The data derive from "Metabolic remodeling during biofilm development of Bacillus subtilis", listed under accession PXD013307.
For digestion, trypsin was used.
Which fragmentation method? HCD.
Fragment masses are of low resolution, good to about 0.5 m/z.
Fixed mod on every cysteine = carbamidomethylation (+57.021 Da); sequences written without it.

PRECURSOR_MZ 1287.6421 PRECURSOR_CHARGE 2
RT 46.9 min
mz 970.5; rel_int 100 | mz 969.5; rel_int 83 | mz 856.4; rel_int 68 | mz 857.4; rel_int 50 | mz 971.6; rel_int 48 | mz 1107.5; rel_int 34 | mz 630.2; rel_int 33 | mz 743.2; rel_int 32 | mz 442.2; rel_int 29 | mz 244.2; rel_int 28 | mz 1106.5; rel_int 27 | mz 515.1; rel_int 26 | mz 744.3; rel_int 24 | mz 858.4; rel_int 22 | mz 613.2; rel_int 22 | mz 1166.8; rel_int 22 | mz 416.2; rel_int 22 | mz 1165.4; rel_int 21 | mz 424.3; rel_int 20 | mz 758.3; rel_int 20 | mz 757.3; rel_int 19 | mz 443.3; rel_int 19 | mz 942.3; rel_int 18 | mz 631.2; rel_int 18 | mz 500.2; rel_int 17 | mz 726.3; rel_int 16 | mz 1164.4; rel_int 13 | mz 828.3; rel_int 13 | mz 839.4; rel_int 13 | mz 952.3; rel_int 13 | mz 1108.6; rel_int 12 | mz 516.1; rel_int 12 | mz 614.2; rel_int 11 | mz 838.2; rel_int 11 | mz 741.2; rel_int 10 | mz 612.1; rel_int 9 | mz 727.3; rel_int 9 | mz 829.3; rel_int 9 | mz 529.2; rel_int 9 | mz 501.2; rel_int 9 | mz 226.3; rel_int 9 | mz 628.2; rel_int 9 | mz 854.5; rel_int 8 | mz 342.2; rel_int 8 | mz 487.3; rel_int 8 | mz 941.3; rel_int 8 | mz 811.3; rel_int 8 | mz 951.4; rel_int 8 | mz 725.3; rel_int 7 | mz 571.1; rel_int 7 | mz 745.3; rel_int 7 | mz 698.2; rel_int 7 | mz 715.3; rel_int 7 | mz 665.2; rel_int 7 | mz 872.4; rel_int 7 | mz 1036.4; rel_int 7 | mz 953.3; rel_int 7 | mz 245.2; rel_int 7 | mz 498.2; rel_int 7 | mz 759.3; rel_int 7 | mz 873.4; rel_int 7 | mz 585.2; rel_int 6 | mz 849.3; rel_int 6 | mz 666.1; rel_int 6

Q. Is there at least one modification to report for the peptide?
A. Nope.

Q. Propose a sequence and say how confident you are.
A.
- DKGDVDLLIPSSVEPHDWEPTPK, very high

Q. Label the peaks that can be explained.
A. [(244.2, "y2 or b2"), (416.2, "b4"), (442.2, "y4"), (487.3, "a5"), (498.2, "b5-17"), (515.1, "b5"), (516.1, "b5 isotope"), (571.1, "y5"), (613.2, "b6-17"), (614.2, "b6-17 isotope"), (630.2, "b6"), (631.2, "b6 isotope"), (715.3, "a7"), (725.3, "b7-18"), (726.3, "b7-17"), (727.3, "b7-17 isotope"), (743.2, "b7"), (757.3, "y6"), (828.3, "a8"), (839.4, "b8-17"), (856.4, "b8"), (872.4, "y7"), (951.4, "b9-18"), (952.3, "b9-17"), (953.3, "b9-17 isotope"), (969.5, "b9"), (1106.5, "y9")]

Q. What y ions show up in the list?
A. y4, y5, y6, y7 and y9.

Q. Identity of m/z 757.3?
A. m/z 757.3 represents y6, namely the last 6 residues (WEPTPK), charge 1+.

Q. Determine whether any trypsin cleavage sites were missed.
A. Cleavage was missed after K2, for a total of 1.